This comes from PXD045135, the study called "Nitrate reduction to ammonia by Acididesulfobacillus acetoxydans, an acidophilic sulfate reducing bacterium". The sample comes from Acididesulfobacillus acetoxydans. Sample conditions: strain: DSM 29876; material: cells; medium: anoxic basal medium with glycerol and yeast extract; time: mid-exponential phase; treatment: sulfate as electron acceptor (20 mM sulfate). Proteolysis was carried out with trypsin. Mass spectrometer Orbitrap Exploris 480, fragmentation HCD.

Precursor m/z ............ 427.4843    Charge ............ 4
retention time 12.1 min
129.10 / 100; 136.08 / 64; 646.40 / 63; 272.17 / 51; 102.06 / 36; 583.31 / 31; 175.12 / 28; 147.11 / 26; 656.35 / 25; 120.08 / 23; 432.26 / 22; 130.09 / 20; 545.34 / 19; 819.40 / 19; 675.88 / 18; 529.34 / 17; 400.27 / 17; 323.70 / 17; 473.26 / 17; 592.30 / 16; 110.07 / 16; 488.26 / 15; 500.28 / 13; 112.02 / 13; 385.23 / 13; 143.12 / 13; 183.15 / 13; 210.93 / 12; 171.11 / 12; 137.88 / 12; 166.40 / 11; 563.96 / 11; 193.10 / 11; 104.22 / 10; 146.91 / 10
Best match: LGGEGKVAGYETIERK (prob. 90%)
Chemical formula: C74H123N21O25; Calculated monoisotopic mass: 1705.8999 Da; Explained intensity: 54%; From protein: CRISPR-associated protein, Cmr3 (DEACI_0432, A0A8S0Y4A1); Taxon: Acididesulfobacillus acetoxydans
Explained peaks: imm. E (102.06), y1-H2O+ (129.10), y1-NH3+ (130.09), imm. Y (136.08), a2+ (143.12), y1+ (147.11), b2+ (171.11), y5++ (323.70), y3+ (432.26), y4+ (545.34), y10++ (583.31), y5+ (646.40), y12++ (675.88)